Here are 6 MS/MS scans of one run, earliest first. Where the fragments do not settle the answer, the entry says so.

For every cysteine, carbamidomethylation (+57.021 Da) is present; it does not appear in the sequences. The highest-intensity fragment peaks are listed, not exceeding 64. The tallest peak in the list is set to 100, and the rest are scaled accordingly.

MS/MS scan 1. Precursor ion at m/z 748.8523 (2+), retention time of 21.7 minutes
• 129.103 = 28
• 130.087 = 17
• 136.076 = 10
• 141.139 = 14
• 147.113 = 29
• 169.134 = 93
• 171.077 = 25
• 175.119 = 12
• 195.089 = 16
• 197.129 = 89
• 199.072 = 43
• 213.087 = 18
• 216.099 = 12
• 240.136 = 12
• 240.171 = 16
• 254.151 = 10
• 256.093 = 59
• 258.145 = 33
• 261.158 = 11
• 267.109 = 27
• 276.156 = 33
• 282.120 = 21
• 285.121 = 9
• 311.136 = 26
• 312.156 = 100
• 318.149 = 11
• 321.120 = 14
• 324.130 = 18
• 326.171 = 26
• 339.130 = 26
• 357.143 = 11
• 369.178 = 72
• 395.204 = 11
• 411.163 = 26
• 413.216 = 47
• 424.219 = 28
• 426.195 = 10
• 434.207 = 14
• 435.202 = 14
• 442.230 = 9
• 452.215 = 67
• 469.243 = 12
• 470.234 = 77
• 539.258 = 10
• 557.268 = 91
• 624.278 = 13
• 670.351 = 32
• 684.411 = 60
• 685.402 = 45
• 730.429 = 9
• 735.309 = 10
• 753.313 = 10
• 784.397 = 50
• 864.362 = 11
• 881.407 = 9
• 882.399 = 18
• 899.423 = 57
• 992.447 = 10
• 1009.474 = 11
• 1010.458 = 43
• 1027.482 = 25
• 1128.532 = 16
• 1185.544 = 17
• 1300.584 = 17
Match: VPDSTYDMVGGLDK
Assignment confidence: very weak, 35%
Next best: DPRTNMRNMAYK, very weak, 10%
Fragment ions for the leading candidate:
• 129.103 = 28 [y1-H2O]
• 130.087 = 17 [y1-NH3]
• 136.076 = 10 [imm Y]
• 141.139 = 14 [?]
• 147.113 = 29 [y1]
• 169.134 = 93 [a2]
• 171.077 = 25 [?]
• 175.119 = 12 [?]
• 195.089 = 16 [?]
• 197.129 = 89 [b2]
• 199.072 = 43 [?]
• 213.087 = 18 [?]
• 216.099 = 12 [?]
• 240.136 = 12 [?]
• 240.171 = 16 [?]
• 254.151 = 10 [?]
• 256.093 = 59 [?]
• 258.145 = 33 [?]
• 261.158 = 11 [?]
• 267.109 = 27 [?]
• 276.156 = 33 [?]
• 282.120 = 21 [?]
• 285.121 = 9 [?]
• 311.136 = 26 [?]
• 312.156 = 100 [b3]
• 318.149 = 11 [?]
• 321.120 = 14 [?]
• 324.130 = 18 [?]
• 326.171 = 26 [?]
• 339.130 = 26 [?]
• 357.143 = 11 [?]
• 369.178 = 72 [?]
• 395.204 = 11 [?]
• 411.163 = 26 [?]
• 413.216 = 47 [?]
• 424.219 = 28 [?]
• 426.195 = 10 [?]
• 434.207 = 14 [?]
• 435.202 = 14 [?]
• 442.230 = 9 [?]
• 452.215 = 67 [?]
• 469.243 = 12 [?]
• 470.234 = 77 [?]
• 539.258 = 10 [?]
• 557.268 = 91 [?]
• 624.278 = 13 [?]
• 670.351 = 32 [?]
• 684.411 = 60 [?]
• 685.402 = 45 [?]
• 730.429 = 9 [?]
• 735.309 = 10 [?]
• 753.313 = 10 [?]
• 784.397 = 50 [?]
• 864.362 = 11 [?]
• 881.407 = 9 [?]
• 882.399 = 18 [?]
• 899.423 = 57 [?]
• 992.447 = 10 [?]
• 1009.474 = 11 [?]
• 1010.458 = 43 [?]
• 1027.482 = 25 [?]
• 1128.532 = 16 [?]
• 1185.544 = 17 [y11]
• 1300.584 = 17 [y12]

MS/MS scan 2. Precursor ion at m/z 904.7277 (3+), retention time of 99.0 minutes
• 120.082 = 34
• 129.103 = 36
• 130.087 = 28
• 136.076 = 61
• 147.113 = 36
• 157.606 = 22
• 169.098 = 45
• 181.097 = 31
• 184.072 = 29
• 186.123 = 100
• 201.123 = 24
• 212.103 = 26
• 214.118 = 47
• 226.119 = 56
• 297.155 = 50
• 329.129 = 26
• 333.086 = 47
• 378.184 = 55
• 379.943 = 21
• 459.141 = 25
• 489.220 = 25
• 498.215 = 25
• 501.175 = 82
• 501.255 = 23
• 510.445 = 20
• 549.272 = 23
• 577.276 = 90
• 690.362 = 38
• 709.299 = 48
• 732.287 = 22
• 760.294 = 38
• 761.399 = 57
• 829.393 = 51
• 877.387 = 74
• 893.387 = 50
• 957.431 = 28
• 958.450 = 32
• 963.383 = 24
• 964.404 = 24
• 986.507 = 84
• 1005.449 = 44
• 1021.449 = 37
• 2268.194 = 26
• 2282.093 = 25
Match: NVGSFDNNDPTVGSGM[Oxidation]VGAPACGDVMK
Assignment confidence: strong, 90%
Source protein: Iron-sulfur cluster assembly scaffold protein IscU (iscU, B4EZU7)
Protein positions: 16-42
Fragment ions:
• 120.082 = 34 [imm F]
• 129.103 = 36 [y1-H2O]
• 130.087 = 28 [y1-NH3]
• 136.076 = 61 [?]
• 147.113 = 36 [y1]
• 157.606 = 22 [?]
• 169.098 = 45 [?]
• 181.097 = 31 [?]
• 184.072 = 29 [?]
• 186.123 = 100 [a2]
• 201.123 = 24 [?]
• 212.103 = 26 [?]
• 214.118 = 47 [b2]
• 226.119 = 56 [GAP internal]
• 297.155 = 50 [GAPA internal]
• 329.129 = 26 [PAC internal]
• 333.086 = 47 [CGD internal]
• 378.184 = 55 [?]
• 379.943 = 21 [?]
• 459.141 = 25 [?]
• 489.220 = 25 [?]
• 498.215 = 25 [?]
• 501.175 = 82 [PACGD internal]
• 501.255 = 23 [?]
• 510.445 = 20 [?]
• 549.272 = 23 [y5]
• 577.276 = 90 [?]
• 690.362 = 38 [?]
• 709.299 = 48 [y6]
• 732.287 = 22 [?]
• 760.294 = 38 [?]
• 761.399 = 57 [?]
• 829.393 = 51 [?]
• 877.387 = 74 [y8]
• 893.387 = 50 [?]
• 957.431 = 28 [?]
• 958.450 = 32 [?]
• 963.383 = 24 [b9]
• 964.404 = 24 [?]
• 986.507 = 84 [?]
• 1005.449 = 44 [y10]
• 1021.449 = 37 [?]
• 2268.194 = 26 [?]
• 2282.093 = 25 [?]
Probably mixed in: YSNEEHPISLQLGGSDPQALAQCAK/3 at m/z 905.10, with y5 (577.276) | y6 (690.362) | b6 (760.294) | y7 (761.399) | y9 (986.507)

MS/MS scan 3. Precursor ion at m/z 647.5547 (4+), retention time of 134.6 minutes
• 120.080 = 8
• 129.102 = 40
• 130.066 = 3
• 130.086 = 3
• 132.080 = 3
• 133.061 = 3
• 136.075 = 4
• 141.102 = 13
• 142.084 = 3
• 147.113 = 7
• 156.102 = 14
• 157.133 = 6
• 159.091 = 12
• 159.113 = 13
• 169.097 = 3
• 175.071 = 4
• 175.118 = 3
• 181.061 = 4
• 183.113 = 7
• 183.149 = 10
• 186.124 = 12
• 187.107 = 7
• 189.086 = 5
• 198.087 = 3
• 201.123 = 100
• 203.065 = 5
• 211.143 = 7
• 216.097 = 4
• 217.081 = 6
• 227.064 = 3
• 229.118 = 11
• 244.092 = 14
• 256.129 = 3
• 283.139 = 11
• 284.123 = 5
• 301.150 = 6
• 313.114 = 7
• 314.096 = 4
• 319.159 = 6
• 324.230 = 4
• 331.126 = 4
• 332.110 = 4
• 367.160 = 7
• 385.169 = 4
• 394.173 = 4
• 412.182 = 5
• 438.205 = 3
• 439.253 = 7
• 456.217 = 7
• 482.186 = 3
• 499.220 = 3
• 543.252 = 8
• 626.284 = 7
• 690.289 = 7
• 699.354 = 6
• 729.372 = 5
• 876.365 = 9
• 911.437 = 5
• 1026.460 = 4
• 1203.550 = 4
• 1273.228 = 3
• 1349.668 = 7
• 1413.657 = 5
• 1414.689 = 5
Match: DIQDSVSEDGKPLLDVWM[Oxidation]SHGDK
Assignment confidence: strong, 90%
Source protein: GMP synthase [glutamine-hydrolyzing] (guaA, B4EY59)
Protein positions: 124-146
Fragment ions:
• 120.080 = 8 [?]
• 129.102 = 40 [y1-H2O]
• 130.066 = 3 [?]
• 130.086 = 3 [y1-NH3]
• 132.080 = 3 [?]
• 133.061 = 3 [?]
• 136.075 = 4 [?]
• 141.102 = 13 [?]
• 142.084 = 3 [?]
• 147.113 = 7 [y1]
• 156.102 = 14 [?]
• 157.133 = 6 [?]
• 159.091 = 12 [imm W]
• 159.113 = 13 [?]
• 169.097 = 3 [?]
• 175.071 = 4 [?]
• 175.118 = 3 [?]
• 181.061 = 4 [?]
• 183.113 = 7 [?]
• 183.149 = 10 [?]
• 186.124 = 12 [?]
• 187.107 = 7 [?]
• 189.086 = 5 [?]
• 198.087 = 3 [?]
• 201.123 = 100 [a2]
• 203.065 = 5 [?]
• 211.143 = 7 [?]
• 216.097 = 4 [?]
• 217.081 = 6 [?]
• 227.064 = 3 [?]
• 229.118 = 11 [b2]
• 244.092 = 14 [?]
• 256.129 = 3 [?]
• 283.139 = 11 [?]
• 284.123 = 5 [?]
• 301.150 = 6 [y3-H2O]
• 313.114 = 7 [QDS-H2O internal]
• 314.096 = 4 [SED-H2O internal]
• 319.159 = 6 [y3]
• 324.230 = 4 [PLL internal]
• 331.126 = 4 [QDS internal]
• 332.110 = 4 [SED internal]
• 367.160 = 7 [?]
• 385.169 = 4 [?]
• 394.173 = 4 [?]
• 412.182 = 5 [?]
• 438.205 = 3 [y4-H2O]
• 439.253 = 7 [PLLD internal]
• 456.217 = 7 [y4]
• 482.186 = 3 [?]
• 499.220 = 3 [?]
• 543.252 = 8 [y5]
• 626.284 = 7 [y6-CH4SO]
• 690.289 = 7 [y6]
• 699.354 = 6 [?]
• 729.372 = 5 [?]
• 876.365 = 9 [y7]
• 911.437 = 5 [y8-CH4SO]
• 1026.460 = 4 [y9-CH4SO]
• 1203.550 = 4 [y10]
• 1273.228 = 3 [?]
• 1349.668 = 7 [?]
• 1413.657 = 5 [y12]
• 1414.689 = 5 [?]

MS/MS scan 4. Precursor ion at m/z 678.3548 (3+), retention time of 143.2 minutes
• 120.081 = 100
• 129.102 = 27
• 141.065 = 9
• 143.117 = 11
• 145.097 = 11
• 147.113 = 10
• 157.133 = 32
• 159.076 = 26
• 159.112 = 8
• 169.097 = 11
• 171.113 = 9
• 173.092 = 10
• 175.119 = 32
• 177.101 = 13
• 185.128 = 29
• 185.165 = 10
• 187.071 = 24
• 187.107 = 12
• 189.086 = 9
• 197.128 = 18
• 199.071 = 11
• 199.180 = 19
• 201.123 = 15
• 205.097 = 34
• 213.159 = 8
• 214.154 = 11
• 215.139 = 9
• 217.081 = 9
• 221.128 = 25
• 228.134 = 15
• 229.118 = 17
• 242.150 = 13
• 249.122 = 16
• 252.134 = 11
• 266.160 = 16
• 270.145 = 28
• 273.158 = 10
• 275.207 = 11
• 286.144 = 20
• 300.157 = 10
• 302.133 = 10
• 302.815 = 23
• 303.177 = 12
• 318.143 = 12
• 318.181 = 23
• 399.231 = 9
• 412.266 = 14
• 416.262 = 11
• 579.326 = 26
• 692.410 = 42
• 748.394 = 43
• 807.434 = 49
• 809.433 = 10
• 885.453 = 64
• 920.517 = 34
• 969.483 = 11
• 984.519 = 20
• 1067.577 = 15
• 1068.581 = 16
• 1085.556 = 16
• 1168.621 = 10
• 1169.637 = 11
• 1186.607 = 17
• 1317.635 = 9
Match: FGIVEGLMTTVHATTATQR
Assignment confidence: very strong, 99%
Source protein: Glyceraldehyde-3-phosphate dehydrogenase (gapA, B4EXT7)
Protein positions: 166-184
Fragment ions:
• 120.081 = 100 [imm F]
• 129.102 = 27 [?]
• 141.065 = 9 [?]
• 143.117 = 11 [?]
• 145.097 = 11 [?]
• 147.113 = 10 [?]
• 157.133 = 32 [?]
• 159.076 = 26 [?]
• 159.112 = 8 [?]
• 169.097 = 11 [?]
• 171.113 = 9 [?]
• 173.092 = 10 [?]
• 175.119 = 32 [y1]
• 177.101 = 13 [a2]
• 185.128 = 29 [?]
• 185.165 = 10 [?]
• 187.071 = 24 [?]
• 187.107 = 12 [?]
• 189.086 = 9 [?]
• 197.128 = 18 [?]
• 199.071 = 11 [?]
• 199.180 = 19 [?]
• 201.123 = 15 [?]
• 205.097 = 34 [b2]
• 213.159 = 8 [?]
• 214.154 = 11 [?]
• 215.139 = 9 [?]
• 217.081 = 9 [?]
• 221.128 = 25 [?]
• 228.134 = 15 [?]
• 229.118 = 17 [?]
• 242.150 = 13 [?]
• 249.122 = 16 [?]
• 252.134 = 11 [?]
• 266.160 = 16 [?]
• 270.145 = 28 [?]
• 273.158 = 10 [?]
• 275.207 = 11 [?]
• 286.144 = 20 [?]
• 300.157 = 10 [EGL internal]
• 302.133 = 10 [?]
• 302.815 = 23 [?]
• 303.177 = 12 [y2]
• 318.143 = 12 [?]
• 318.181 = 23 [b3]
• 399.231 = 9 [?]
• 412.266 = 14 [?]
• 416.262 = 11 [?]
• 579.326 = 26 [?]
• 692.410 = 42 [?]
• 748.394 = 43 [y7]
• 807.434 = 49 [?]
• 809.433 = 10 [?]
• 885.453 = 64 [y8]
• 920.517 = 34 [?]
• 969.483 = 11 [?]
• 984.519 = 20 [y9]
• 1067.577 = 15 [?]
• 1068.581 = 16 [?]
• 1085.556 = 16 [y10]
• 1168.621 = 10 [?]
• 1169.637 = 11 [?]
• 1186.607 = 17 [y11]
• 1317.635 = 9 [?]
Probably mixed in: VSTFLDIYIQR/2 at m/z 677.87, with b2 (187.107) | y3 (416.262) | y4 (579.326) | y5 (692.410) | y6 (807.434) | y7 (920.517)

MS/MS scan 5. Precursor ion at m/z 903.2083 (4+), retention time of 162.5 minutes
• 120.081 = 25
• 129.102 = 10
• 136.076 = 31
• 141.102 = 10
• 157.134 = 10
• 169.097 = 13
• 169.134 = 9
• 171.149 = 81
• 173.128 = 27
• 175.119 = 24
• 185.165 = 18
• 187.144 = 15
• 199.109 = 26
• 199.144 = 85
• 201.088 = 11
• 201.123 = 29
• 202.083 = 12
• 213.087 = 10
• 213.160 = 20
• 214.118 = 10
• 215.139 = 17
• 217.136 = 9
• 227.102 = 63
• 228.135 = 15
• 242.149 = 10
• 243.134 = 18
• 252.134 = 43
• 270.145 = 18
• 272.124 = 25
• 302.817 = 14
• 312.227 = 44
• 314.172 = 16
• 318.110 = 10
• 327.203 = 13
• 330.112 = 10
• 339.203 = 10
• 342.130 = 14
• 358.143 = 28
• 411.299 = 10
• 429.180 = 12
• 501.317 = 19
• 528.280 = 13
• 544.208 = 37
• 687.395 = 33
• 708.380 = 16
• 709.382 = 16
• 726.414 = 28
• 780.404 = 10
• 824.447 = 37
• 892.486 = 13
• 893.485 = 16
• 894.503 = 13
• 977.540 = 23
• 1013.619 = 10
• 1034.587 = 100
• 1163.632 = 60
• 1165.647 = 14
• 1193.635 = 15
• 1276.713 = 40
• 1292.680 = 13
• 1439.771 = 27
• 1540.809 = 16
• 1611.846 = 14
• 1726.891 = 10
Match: VVLVNSNPATIMTDPEMADATYIEPIHWQVVR
Assignment confidence: very strong, 99%
Source protein: Carbamoyl phosphate synthase large chain (carB, B4F2U1)
Protein positions: 44-75
Fragment ions:
• 120.081 = 25 [?]
• 129.102 = 10 [?]
• 136.076 = 31 [imm Y]
• 141.102 = 10 [PA-CO internal]
• 157.134 = 10 [?]
• 169.097 = 13 [PA internal]
• 169.134 = 9 [?]
• 171.149 = 81 [a2]
• 173.128 = 27 [?]
• 175.119 = 24 [y1]
• 185.165 = 18 [VL-CO internal]
• 187.144 = 15 [TI-CO internal]
• 199.109 = 26 [PE-CO internal]
• 199.144 = 85 [b2]
• 201.088 = 11 [?]
• 201.123 = 29 [?]
• 202.083 = 12 [NS internal]
• 213.087 = 10 [DP internal]
• 213.160 = 20 [VL internal]
• 214.118 = 10 [VN internal]
• 215.139 = 17 [TI internal]
• 217.136 = 9 [?]
• 227.102 = 63 [PE internal]
• 228.135 = 15 [QV internal]
• 242.149 = 10 [?]
• 243.134 = 18 [IE internal]
• 252.134 = 43 [PAT-H2O internal]
• 270.145 = 18 [PAT internal]
• 272.124 = 25 [?]
• 302.817 = 14 [?]
• 312.227 = 44 [b3]
• 314.172 = 16 [?]
• 318.110 = 10 [MAD internal]
• 327.203 = 13 [LVN internal]
• 330.112 = 10 [?]
• 339.203 = 10 [?]
• 342.130 = 14 [DPE internal]
• 358.143 = 28 [PEM internal]
• 411.299 = 10 [b4]
• 429.180 = 12 [PEMA internal]
• 501.317 = 19 [y4]
• 528.280 = 13 [?]
• 544.208 = 37 [PEMAD internal]
• 687.395 = 33 [y5]
• 708.380 = 16 [?]
• 709.382 = 16 [b7-NH3]
• 726.414 = 28 [b7]
• 780.404 = 10 [?]
• 824.447 = 37 [y6]
• 892.486 = 13 [?]
• 893.485 = 16 [?]
• 894.503 = 13 [b9]
• 977.540 = 23 [b10-H2O]
• 1013.619 = 10 [?]
• 1034.587 = 100 [y8]
• 1163.632 = 60 [y9]
• 1165.647 = 14 [?]
• 1193.635 = 15 [?]
• 1276.713 = 40 [y10]
• 1292.680 = 13 [?]
• 1439.771 = 27 [y11]
• 1540.809 = 16 [y12]
• 1611.846 = 14 [y13]
• 1726.891 = 10 [y14]

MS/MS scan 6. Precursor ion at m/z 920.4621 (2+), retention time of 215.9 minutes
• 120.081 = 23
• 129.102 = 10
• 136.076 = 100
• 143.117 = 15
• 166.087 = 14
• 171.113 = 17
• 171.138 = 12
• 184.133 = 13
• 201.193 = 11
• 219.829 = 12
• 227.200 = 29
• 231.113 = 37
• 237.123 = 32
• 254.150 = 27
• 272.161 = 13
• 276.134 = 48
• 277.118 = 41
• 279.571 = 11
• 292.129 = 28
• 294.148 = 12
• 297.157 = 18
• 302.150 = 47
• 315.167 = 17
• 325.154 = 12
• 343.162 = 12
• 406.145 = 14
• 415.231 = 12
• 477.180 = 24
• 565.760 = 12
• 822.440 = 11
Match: GLMIGDRLNTDM[Oxidation]KFGR
Assignment confidence: very weak, 30%
Fragment ions:
• 120.081 = 23 [imm F]
• 129.102 = 10 [?]
• 136.076 = 100 [?]
• 143.117 = 15 [a2]
• 166.087 = 14 [?]
• 171.113 = 17 [b2]
• 171.138 = 12 [?]
• 184.133 = 13 [?]
• 201.193 = 11 [?]
• 219.829 = 12 [?]
• 227.200 = 29 [?]
• 231.113 = 37 [?]
• 237.123 = 32 [?]
• 254.150 = 27 [?]
• 272.161 = 13 [?]
• 276.134 = 48 [?]
• 277.118 = 41 [?]
• 279.571 = 11 [?]
• 292.129 = 28 [?]
• 294.148 = 12 [?]
• 297.157 = 18 [?]
• 302.150 = 47 [b3]
• 315.167 = 17 [?]
• 325.154 = 12 [?]
• 343.162 = 12 [?]
• 406.145 = 14 [?]
• 415.231 = 12 [b4]
• 477.180 = 24 [?]
• 565.760 = 12 [?]
• 822.440 = 11 [?]

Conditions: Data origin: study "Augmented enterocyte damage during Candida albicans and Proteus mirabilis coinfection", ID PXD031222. The study's record names Candida albicans and Proteus mirabilis HI4320. The sample: strain: HI4320; medium: KBM cell culture medium; treatment: none (unconditioned medium); time: 5 h. For digestion, trypsin was used. Note that the instrument was Q Exactive HF.